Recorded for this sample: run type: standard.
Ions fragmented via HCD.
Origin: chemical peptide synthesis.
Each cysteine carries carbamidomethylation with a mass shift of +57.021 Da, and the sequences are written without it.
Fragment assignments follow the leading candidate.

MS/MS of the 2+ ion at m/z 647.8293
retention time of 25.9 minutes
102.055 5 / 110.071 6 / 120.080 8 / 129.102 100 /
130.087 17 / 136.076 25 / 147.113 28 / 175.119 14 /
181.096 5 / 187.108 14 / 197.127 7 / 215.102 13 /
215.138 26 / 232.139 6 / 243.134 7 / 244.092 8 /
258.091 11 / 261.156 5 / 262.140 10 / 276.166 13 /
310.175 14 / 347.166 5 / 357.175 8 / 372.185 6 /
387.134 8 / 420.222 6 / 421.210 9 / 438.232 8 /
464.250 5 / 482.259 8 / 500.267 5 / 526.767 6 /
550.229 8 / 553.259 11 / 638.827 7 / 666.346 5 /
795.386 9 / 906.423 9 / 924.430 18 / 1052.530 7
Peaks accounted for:
* 147.113 = y(1)
* 310.175 = y(2)
* 438.232 = y(3)
* 553.259 = y(4)
* 666.346 = y(5)
* 795.386 = y(6)
* 924.430 = y(7)
* 1052.530 = y(8)
* 526.767 = y(8)++
* 243.134 = b(2)
* 500.267 = b(4)
* 129.102 = y(1)-H2O
* 130.087 = y(1)-NH3
* 420.222 = y(3)-H2O
* 421.210 = y(3)-NH3
* 906.423 = y(7)-H2O
* 482.259 = b(4)-H2O
* 102.055 = a(1)
* 215.138 = a(2)
* 638.827 = prec-H2O++
* 244.092 = int DQ
* 357.175 = int LDQ
* 136.076 = imm(Y)
Best hit: ELKEELDQYK (prob. 0.99)
Modified residues: none
Share of listed intensity explained: 71%
Measured neutral mass: 1293.644 Da